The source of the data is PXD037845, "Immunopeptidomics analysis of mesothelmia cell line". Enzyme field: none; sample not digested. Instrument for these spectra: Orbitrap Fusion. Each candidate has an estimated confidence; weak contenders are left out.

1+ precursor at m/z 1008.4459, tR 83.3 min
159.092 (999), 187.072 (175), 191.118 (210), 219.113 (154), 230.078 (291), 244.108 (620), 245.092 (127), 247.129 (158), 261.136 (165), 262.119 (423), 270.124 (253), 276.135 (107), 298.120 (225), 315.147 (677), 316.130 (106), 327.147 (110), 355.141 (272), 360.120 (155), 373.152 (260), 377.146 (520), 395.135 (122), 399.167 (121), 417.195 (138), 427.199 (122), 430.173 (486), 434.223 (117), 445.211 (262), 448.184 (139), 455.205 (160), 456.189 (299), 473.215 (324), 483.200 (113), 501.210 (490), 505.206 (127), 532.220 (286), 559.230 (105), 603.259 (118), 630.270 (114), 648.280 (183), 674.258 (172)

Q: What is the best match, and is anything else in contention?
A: GEWGAFNDI, 99%

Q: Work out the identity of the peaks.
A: imm(W) (159.092), b2 (187.072), y2 (247.129), int. GAF (276.135), int. WGA (315.147), b3 (373.152), int. FND (377.146), b4 (430.173), int. AFND (448.184), a5 (473.215), b5-H2O (483.200), b5 (501.210), b6-H2O (630.270), b6 (648.280)